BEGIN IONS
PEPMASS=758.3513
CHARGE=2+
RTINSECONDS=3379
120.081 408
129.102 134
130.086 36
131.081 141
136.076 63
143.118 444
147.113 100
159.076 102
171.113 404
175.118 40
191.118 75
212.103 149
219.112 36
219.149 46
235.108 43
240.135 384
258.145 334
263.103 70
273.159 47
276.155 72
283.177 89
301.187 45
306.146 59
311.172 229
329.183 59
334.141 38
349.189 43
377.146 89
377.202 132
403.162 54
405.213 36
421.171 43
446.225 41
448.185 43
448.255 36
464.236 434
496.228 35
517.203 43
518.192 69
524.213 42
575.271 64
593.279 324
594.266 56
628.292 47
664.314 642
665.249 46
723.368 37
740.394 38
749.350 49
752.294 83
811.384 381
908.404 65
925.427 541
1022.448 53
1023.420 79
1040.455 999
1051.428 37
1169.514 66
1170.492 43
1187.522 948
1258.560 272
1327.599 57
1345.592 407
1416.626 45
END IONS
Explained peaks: y1 147.113, y2 276.155, y3 377.202, y4 464.236, y5 593.279, y6 664.314, y7 811.384, y8 925.427, y9 1040.455, y10 1187.522, y10++ 594.266, y11 1258.560, y12 1345.592, y13 1416.626, b2 171.113, b3 258.145, b4 329.183, y1-H2O 129.102, y1-NH3 130.086, y4-H2O 446.225, y5-H2O 575.271, y8-NH3 908.404, y9-H2O 1022.448, y9-NH3 1023.420, y10-H2O 1169.514, y10-NH3 1170.492, b3-H2O 240.135, b4-H2O 311.172, a2 143.118, a4 301.187, p-H2O++ 749.350, int AS-CO 131.081, int AS 159.076, int AF-CO 191.118, int AF 219.112, int FD-CO 235.108, int FD 263.103, int SAF 306.146, int AFD 334.141, int FDN 377.146, int SAFD 421.171, int AFDN 448.185, int FDNF 524.213, immonium F 120.081
Best candidate: VASAFDNFAESTEK, probability 99%
Modified residues: none; Chemical formula: C66H98N16O25; Monoisotopic mass: 1514.6889 Da; Explained intensity: 89%; Cleavages seen: 13 of 13; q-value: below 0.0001; Stretches of unproven order: none

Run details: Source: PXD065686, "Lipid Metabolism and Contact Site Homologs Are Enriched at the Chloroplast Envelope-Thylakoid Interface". Sample organism: Lathyrus oleraceus. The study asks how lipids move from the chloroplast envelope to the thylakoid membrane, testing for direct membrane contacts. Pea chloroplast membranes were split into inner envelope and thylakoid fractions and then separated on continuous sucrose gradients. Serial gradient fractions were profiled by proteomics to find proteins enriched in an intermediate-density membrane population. Conditions of this sample: material: chloroplast membrane fraction; extract: sucrose gradient membrane fraction, in-gel tryptic digest. Proteolysis: trypsin. These spectra were measured on Orbitrap Eclipse.